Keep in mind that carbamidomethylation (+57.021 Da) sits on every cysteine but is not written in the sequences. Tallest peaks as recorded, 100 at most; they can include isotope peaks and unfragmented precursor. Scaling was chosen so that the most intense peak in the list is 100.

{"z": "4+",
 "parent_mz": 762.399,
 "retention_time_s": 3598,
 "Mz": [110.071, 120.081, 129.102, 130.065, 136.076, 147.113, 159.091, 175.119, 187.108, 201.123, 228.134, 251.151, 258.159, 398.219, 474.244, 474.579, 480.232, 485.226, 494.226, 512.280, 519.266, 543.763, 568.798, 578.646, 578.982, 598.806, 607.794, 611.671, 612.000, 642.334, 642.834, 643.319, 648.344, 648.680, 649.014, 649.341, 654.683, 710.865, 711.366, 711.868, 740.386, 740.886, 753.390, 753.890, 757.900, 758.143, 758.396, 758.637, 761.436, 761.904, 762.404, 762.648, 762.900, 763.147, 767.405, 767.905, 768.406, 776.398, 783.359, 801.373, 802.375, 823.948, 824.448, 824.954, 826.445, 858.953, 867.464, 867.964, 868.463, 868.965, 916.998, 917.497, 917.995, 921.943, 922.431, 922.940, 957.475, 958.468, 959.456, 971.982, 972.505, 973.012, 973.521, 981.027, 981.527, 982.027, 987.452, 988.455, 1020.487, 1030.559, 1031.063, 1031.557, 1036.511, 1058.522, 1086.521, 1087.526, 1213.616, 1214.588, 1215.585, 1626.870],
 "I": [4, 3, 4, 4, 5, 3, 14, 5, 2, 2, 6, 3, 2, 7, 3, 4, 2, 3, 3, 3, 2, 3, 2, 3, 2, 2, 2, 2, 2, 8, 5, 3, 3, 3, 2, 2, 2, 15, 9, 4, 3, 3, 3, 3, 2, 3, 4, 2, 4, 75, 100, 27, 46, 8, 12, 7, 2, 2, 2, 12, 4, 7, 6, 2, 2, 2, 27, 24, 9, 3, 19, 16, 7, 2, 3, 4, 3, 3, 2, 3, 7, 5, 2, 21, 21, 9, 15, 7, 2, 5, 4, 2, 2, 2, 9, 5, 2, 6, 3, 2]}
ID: LREDEGTWVQVSLLHFVPTREANGHR, 90%
Formula: C134H208N42O40
Bond coverage: 12 of 25
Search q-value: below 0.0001
Neutral mass: 3045.567 Da
Assigned peaks: y1 at 175.119, y9++ at 519.266, y10++ at 568.798, y11++ at 642.334, y12++ at 710.865, y12+++ at 474.244, y13++ at 767.405, y14++ at 823.948, y15++ at 867.464, y15+++ at 578.646, y16++ at 916.998, y16+++ at 611.671, y17++ at 981.027, y18++ at 1030.559, b7 at 801.373, b8 at 987.452, b8++ at 494.226, b9 at 1086.521, b9++ at 543.763, b10 at 1214.588, b10++ at 607.794, y9-NH3 at 1020.487, y13-H2O++ at 758.396, y15-NH3++ at 858.953, y17-NH3++ at 972.505, b7-H2O at 783.359, b8-H2O++ at 485.226, a8 at 959.456, a9 at 1058.522, parent-H2O++++ at 757.900, parent-NH3++++ at 758.143, VS internal at 187.108, SL internal at 201.123, VQ internal at 228.134, LH internal at 251.151, LHF internal at 398.219, imm. H at 110.071, imm. F at 120.081, imm. W at 159.091, y12+++ iso1 at 474.579, y15+++ iso1 at 578.982, y16+++ iso1 at 612.000, y11++ iso1 at 642.834, y12++ iso1 at 711.366, y12++ iso2 at 711.868, y13++ iso1 at 767.905, y13++ iso2 at 768.406, b7 iso1 at 802.375, y14++ iso1 at 824.448, y14++ iso2 at 824.954, y15++ iso1 at 867.964, y15++ iso2 at 868.463, y15++ iso3 at 868.965, y16++ iso1 at 917.497, y16++ iso2 at 917.995, y17-NH3++ iso1 at 973.012, y17-NH3++ iso2 at 973.521, y17++ iso1 at 981.527, y17++ iso2 at 982.027, b8 iso1 at 988.455, y18++ iso1 at 1031.063, y18++ iso2 at 1031.557, b9 iso1 at 1087.526, b10 iso1 at 1215.585

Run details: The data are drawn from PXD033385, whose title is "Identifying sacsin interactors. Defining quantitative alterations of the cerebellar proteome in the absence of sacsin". The study's record names Homo sapiens and Mus musculus. Experimental condition: strain: C57BL/6; material: cerebellum; genotype: wild type; extract: whole tissue lysate (8 M urea); method: Orbitrap Exploris 480. The sample was digested using trypsin. Tandem mass spectra were obtained by HCD.